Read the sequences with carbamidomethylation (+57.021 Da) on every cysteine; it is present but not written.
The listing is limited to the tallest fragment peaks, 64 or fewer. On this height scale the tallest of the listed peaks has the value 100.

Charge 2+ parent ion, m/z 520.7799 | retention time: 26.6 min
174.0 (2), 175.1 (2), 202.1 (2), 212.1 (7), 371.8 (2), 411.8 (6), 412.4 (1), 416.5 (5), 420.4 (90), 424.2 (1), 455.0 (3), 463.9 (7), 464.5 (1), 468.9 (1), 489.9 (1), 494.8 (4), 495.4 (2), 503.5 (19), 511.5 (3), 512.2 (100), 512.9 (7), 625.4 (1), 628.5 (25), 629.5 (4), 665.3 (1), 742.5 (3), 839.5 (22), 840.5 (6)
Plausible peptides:
1. NSPNPDIKR (confidence 99%)
Mods: none | Calculated monoisotopic mass: 1039.5411 Da | Share of listed intensity explained: 82% | Backbone bonds with an ion: 5 of 8 | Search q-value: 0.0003
Interpreted peaks:
b2+: 202.1
y3+: 416.5
y7++: 420.4
y8-H2O++: 455.0
y8++: 463.9
precursor-H2O++: 512.2
b6+: 625.4
y5+: 628.5
y5+ 13C: 629.5
y6+: 742.5
y7+: 839.5
y7+ 13C: 840.5

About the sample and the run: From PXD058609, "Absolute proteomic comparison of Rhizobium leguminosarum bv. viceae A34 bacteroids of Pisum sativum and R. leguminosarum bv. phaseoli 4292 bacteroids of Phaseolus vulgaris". Conditions of this sample: material: root nodule bacteroids. Cleavage enzyme: trypsin. The fragmentation method was CID, and the measurements were made on LTQ Orbitrap. Fragments were measured at unit resolution, so match them within 0.5 m/z.